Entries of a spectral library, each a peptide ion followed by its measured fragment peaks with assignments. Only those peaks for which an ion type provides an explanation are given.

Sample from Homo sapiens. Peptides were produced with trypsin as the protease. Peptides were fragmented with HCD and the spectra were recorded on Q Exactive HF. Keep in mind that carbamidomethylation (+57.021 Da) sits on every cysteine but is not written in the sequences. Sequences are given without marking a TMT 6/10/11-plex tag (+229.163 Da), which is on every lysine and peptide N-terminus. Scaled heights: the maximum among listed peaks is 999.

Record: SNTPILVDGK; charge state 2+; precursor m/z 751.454
183.149	81	int PI-CO
211.144	107	int PI
230.170	900	cleaved tag
289.207	95	a1
317.202	195	b1
324.228	79	int PIL
376.276	106	y1
403.250	120	a2
431.245	373	b2
433.297	999	y2
504.298	423	a3
532.293	306	b3
548.325	248	y3
647.393	211	y4
714.435	131	a5
742.428	236	b5
760.476	184	y5
827.516	61	a6
855.514	208	b6
954.583	89	b7
970.614	270	y7
1069.612	180	b8
Confidence in the match: almost certain

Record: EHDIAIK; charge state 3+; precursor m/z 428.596
110.072	539	imm. H
230.170	591	cleaved tag
248.639	766	b2++
253.093	52	int HD
306.153	999	b3++
331.217	165	a1
359.212	641	b1
359.249	38	y1-NH3
376.275	926	y1
468.277	122	a2
489.360	448	y2
496.271	415	b2
560.397	465	y3
611.299	955	b3
673.481	38	y4
724.382	42	b4
795.421	38	b5
Confidence in the match: almost certain